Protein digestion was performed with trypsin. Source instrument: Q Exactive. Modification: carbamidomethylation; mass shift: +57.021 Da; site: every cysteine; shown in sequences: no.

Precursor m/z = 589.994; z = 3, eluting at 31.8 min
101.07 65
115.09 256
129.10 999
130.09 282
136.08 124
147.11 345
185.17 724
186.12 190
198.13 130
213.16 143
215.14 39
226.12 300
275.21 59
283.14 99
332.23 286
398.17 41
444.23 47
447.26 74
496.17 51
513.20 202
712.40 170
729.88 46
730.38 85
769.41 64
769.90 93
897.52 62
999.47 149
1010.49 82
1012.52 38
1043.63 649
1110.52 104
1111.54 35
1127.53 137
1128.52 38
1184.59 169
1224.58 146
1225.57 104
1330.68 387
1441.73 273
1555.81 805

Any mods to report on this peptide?
Negative.

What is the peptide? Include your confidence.
IVPQGDDVRIEVDGKK, probability 0.99

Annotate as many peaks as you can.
{"Imm-Q": 101.07, "y1-H2O": 129.10, "y1-NH3": 130.09, "y1": 147.11, "a2": 185.17, "internal-GK": 186.12, "internal-PQ-CO": 198.13, "b2": 213.16, "internal-PQ": 226.12, "y2": 275.21, "internal-PQG": 283.14, "y3": 332.23, "internal-PQGD": 398.17, "y4": 447.26, "internal-PQGDD": 513.20, "y13++": 729.88, "y14-H2O++": 769.41, "y14-NH3++": 769.90, "y9": 1043.63, "y12": 1330.68, "y13-NH3": 1441.73, "y14": 1555.81}

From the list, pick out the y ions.
y1, y2, y3, y4, y9, y12, y13 and y14.

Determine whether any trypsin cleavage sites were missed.
2 in total, after R9 and K15.

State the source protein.
Chaperone protein DnaK (dnaK, A0AA87TFF2, Treponema medium), residues 90 to 105.

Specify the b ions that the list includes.
b2.